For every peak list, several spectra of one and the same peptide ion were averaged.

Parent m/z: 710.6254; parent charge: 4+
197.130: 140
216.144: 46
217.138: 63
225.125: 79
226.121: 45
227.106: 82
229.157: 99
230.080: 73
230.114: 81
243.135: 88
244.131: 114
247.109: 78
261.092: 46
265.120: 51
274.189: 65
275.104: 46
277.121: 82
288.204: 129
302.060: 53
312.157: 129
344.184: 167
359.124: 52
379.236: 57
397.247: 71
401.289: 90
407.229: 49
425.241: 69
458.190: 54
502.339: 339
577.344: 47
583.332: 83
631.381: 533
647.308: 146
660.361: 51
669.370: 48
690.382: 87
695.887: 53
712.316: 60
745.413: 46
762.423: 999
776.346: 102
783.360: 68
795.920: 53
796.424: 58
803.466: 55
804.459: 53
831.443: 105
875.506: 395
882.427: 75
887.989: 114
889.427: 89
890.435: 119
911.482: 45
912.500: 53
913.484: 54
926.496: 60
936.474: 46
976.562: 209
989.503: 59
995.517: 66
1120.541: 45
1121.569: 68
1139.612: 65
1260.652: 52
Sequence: E(pyro)LSINDEVIKLTAFEYTIM(ox)ETLIR
Reliability: 0.90
Modified residues: cyclisation to pyroglutamate on E1 and oxidation on M19
Backbone bonds with an ion: 11 of 23
From protein: Transcriptional regulatory protein PhoP (phoP, P23836)
Residues: 140-163
Species: Escherichia coli
Order not fixed by the main ion series: E1-L2, N5-E7, K10-T12, A13-M19, I23-R24
Matched peaks:
288.204  y2
401.289  y3
502.339  y4
631.381  y5
225.125  b2
312.157  b3
425.241  b4
783.360  b7
882.427  b8
995.517  b9
669.370  b12^2
407.229  b4-H2O
660.361  b12-H2O^2
695.887  b13-H2O^2
197.130  a2
397.247  a4
344.184  ETL internal
359.124  NDE internal
458.190  NDEV internal

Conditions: The sample was taken from Escherichia coli. Fragment ions were generated by HCD.